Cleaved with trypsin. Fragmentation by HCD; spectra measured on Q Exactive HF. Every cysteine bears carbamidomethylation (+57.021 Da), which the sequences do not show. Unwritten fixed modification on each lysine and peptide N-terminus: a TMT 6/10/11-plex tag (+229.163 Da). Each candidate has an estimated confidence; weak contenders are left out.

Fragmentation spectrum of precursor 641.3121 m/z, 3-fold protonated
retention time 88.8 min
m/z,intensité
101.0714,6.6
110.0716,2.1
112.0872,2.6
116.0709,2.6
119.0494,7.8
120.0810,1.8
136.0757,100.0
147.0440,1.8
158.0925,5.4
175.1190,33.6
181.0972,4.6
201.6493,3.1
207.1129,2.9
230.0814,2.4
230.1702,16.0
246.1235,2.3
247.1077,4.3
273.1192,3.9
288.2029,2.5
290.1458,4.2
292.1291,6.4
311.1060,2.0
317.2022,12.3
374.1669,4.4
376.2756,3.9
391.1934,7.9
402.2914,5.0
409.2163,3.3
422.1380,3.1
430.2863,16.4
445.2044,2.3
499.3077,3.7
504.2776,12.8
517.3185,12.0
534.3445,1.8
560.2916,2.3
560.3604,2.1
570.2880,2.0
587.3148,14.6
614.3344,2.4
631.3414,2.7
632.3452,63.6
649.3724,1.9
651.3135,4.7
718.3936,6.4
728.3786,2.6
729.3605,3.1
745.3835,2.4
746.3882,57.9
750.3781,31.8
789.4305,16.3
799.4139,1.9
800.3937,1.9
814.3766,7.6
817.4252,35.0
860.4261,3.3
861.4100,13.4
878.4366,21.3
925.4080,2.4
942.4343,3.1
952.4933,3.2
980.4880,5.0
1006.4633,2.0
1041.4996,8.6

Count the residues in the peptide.
The peptide is 14 residues long.

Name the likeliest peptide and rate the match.
SISDNAYQYM(ox)LTDR
Estimated confidence: 0.99

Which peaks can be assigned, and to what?
immonium Q 101.0714
immonium R-NH3 112.0872
immonium Y 136.0757
y1-NH3 158.0925
y1 175.1190
intact tag 230.1702
y2-NH3 273.1192
y2 290.1458
YQ internal 292.1291
YM(ox) internal 311.1060
b1 317.2022
y3-NH3 374.1669
y3 391.1934
a2 402.2914
b2 430.2863
b3-H2O 499.3077
y4 504.2776
b3 517.3185
y5-CH4SO 587.3148
b4-H2O 614.3344
b4 632.3452
y5 651.3135
a5 718.3936
b5-H2O 728.3786
b5-NH3 729.3605
b5 746.3882
y6-CH4SO 750.3781
a6 789.4305
b6-H2O 799.4139
b6-NH3 800.3937
y6 814.3766
b6 817.4252
y7-CH4SO 878.4366
y7-NH3 925.4080
y7 942.4343
a7 952.4933
b7 980.4880
y8-CH4SO 1041.4996

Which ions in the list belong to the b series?
b1, b2, b3, b4, b5, b6 and b7.

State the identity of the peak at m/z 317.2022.
m/z 317.2022 is assigned as b1, that is, the first residue (S), charge 1+.

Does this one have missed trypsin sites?
None present.